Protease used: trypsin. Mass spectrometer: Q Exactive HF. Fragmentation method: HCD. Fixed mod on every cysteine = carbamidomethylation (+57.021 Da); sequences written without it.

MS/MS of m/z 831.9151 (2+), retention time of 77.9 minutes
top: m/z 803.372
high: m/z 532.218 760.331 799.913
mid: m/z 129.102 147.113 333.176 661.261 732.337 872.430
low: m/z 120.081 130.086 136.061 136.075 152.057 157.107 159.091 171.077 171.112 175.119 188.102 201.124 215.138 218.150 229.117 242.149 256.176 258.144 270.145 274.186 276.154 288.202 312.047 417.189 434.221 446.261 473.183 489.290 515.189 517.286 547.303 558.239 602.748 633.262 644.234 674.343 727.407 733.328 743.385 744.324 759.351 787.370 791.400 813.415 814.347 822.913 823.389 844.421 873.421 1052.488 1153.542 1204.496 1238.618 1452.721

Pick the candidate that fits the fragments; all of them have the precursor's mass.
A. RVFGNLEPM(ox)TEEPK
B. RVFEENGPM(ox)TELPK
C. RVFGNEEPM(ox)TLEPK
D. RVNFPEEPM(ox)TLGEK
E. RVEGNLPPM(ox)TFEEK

Best fit: D
How many b and y ions does each candidate match? 2 for A, 2 for B, 2 for C, 10 for D and 3 for E.

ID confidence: secure
Ions assigned:
ion	m/z
imm(F)	120.08
y1-H2O	129.10
y1-NH3	130.09
y1	147.11
b2	256.18
y2-H2O	258.14
y2	276.15
y3	333.18
y4	446.26
a4	489.29
b4	517.29
y5	547.30
b6	743.39
y7	791.40
parent-CH4SO++	799.91
parent-H2O++	822.91
parent-NH3++	823.39
b7	872.43